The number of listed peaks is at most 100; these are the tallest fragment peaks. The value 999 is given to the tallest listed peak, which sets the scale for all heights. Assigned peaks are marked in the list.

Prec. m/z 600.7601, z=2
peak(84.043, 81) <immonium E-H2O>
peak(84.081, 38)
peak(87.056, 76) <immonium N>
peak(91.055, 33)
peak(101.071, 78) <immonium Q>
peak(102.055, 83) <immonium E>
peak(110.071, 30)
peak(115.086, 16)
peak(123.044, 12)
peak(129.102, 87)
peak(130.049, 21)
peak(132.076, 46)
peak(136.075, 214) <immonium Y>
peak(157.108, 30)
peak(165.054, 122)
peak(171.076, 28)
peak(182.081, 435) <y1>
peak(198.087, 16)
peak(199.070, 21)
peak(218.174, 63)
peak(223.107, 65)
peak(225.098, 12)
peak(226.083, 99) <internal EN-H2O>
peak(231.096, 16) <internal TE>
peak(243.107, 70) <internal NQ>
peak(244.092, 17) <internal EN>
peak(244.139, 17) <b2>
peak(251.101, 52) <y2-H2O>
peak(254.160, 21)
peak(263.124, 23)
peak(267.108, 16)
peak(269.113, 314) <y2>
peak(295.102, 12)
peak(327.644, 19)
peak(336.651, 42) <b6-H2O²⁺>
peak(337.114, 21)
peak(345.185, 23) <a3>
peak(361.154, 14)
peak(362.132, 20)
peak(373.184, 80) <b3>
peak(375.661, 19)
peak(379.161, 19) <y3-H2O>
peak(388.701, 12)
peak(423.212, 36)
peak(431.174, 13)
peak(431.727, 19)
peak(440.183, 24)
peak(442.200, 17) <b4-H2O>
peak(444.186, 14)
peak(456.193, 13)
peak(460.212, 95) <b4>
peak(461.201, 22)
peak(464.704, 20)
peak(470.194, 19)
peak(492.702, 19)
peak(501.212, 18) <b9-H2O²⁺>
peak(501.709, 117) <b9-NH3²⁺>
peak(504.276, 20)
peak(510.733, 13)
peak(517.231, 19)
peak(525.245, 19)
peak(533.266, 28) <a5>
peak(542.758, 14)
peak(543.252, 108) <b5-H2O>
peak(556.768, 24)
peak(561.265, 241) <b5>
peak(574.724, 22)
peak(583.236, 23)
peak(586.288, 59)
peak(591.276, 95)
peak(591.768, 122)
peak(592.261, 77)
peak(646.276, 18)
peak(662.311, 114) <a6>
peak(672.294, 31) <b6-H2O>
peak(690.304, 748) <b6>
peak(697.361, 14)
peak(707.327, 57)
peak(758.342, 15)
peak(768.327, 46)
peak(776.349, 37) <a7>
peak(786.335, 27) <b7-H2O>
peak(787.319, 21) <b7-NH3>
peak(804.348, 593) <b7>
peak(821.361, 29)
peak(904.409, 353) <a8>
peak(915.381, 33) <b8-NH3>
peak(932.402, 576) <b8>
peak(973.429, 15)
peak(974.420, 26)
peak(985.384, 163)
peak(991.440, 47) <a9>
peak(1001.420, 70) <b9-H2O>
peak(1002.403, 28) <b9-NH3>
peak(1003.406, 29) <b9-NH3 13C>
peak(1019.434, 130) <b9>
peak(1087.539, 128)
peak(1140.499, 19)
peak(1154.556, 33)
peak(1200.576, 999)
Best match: RSESTENQSY
Conf.: high, 99%
Elemental formula: C47H73N15O22; Mass error: +0.2 ppm; Intensity explained: 63%; Backbone bonds with an ion: 8 of 9; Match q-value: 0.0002; Source protein: Erbin (ERBIN, Q96RT1); Precursor neutral mass: 1199.506 Da; Stretches of unproven order: R1-S2

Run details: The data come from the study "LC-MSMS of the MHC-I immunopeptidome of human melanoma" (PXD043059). The sample material stems from Homo sapiens. Experimental condition: extract: MHC class I immunoprecipitated peptides. Protease digestion: not performed. Recorded on orbitrap.